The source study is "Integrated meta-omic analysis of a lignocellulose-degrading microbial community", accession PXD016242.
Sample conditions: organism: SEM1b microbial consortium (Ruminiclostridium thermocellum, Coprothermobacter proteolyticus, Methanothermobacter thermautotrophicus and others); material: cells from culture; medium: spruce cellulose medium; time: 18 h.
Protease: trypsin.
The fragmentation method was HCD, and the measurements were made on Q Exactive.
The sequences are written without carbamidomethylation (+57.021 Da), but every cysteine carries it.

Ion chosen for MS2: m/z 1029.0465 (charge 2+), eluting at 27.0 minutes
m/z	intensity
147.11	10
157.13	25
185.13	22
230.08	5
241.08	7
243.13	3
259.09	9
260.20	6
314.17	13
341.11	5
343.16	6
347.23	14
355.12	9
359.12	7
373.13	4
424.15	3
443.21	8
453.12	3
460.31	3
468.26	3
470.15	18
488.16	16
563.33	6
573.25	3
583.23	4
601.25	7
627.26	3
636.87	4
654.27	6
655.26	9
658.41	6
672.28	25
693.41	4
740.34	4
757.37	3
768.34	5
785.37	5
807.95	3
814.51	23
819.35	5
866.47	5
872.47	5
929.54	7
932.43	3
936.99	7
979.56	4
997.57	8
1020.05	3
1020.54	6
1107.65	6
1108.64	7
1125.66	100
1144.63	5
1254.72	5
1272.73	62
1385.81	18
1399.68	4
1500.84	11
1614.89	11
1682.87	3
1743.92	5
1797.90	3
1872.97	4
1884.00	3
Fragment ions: y1 = 147.11 | y2 = 260.20 | y3 = 347.23 | y4 = 460.31 | y6 = 658.41 | y7 = 814.51 | y8 = 929.54 | y10 = 1125.66 | y10++ = 563.33 | y11 = 1272.73 | y11++ = 636.87 | y12 = 1385.81 | y12++ = 693.41 | y13 = 1500.84 | y14 = 1614.89 | y14++ = 807.95 | y15 = 1743.92 | y15++ = 872.47 | y16 = 1872.97 | y16++ = 936.99 | b2 = 185.13 | b3 = 314.17 | b4 = 443.21 | b6 = 672.28 | b7 = 785.37 | b8 = 932.43 | b12 = 1399.68 | b16 = 1797.90 | y10-H2O = 1107.65 | y10-NH3 = 1108.64 | y11-H2O = 1254.72 | b6-H2O = 654.27 | b6-NH3 = 655.26 | b7-NH3 = 768.34 | a2 = 157.13 | a7 = 757.37 | precursor-H2O++ = 1020.05 | precursor-NH3++ = 1020.54 | internal-ND = 230.08 | internal-EE-H2O = 241.08 | internal-IE = 243.13 | internal-EE = 259.09 | internal-END-H2O = 341.11 | internal-NDI = 343.16 | internal-EEN-H2O = 355.12 | internal-END = 359.12 | internal-EEN = 373.13 | internal-PVDR = 468.26 | internal-EEND = 488.16
Best candidate: AIEENDIFPVDRPTISIK
Confidence: very strong
Next best: none
Mods: none; Elemental formula: C92H149N23O30; Monoisotopic mass: 2056.0841 Da; Precursor error: -2.7 ppm; Matched intensity: 87%; Bonds covered: 14 of 17; Taxon: Acetivibrio thermocellus; Residues whose order the peaks leave open: A1-I2, P9-V10, P13-T14